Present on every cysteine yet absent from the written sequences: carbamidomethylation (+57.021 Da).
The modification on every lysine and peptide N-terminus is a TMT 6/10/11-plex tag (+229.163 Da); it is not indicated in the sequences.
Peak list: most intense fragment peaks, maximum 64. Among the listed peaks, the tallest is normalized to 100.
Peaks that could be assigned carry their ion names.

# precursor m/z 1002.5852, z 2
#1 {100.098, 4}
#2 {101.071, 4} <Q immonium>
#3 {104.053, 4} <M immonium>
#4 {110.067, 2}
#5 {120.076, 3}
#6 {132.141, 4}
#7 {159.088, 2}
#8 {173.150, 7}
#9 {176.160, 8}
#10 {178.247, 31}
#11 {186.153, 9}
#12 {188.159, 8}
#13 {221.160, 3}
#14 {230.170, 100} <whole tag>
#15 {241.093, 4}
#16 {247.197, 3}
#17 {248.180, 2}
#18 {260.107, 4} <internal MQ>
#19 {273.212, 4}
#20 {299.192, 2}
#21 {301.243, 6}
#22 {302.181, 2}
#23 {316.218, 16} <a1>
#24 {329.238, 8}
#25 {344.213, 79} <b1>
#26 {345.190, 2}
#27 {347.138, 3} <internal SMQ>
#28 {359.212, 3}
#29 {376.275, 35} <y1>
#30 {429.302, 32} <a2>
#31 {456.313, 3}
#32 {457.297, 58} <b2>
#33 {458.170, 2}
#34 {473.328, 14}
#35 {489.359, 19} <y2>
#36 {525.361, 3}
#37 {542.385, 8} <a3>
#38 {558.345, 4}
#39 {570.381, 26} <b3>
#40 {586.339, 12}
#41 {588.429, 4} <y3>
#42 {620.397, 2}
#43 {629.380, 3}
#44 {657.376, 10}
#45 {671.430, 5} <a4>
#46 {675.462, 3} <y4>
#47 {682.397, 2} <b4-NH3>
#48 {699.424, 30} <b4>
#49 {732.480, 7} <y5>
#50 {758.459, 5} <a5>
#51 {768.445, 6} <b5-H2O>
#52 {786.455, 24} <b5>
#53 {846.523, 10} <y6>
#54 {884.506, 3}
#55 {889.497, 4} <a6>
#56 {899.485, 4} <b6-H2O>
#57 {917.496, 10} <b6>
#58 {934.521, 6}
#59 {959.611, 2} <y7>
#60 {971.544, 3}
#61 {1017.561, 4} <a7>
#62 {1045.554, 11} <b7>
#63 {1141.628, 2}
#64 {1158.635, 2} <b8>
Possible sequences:
1) NLIESMQINGSVLK	0.99
Formula: C82[13C]8H156N20[15N]2O26S | Theoretical neutral mass: 2003.1491 Da | Precursor mass error: +3.4 ppm | Explained intensity: 74% | Backbone bonds with an ion: 13 of 13 | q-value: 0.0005 | Source protein: Trifunctional purine biosynthetic protein adenosine-3 (GART, P22102) | Protein positions: 780-793 | Protein's organism: Homo sapiens

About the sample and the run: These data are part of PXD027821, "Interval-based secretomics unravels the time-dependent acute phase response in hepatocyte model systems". organism=Homo sapiens. Sample details: material: secretome (cell culture supernatant). Digestion protease: trypsin. The instrument was Q Exactive.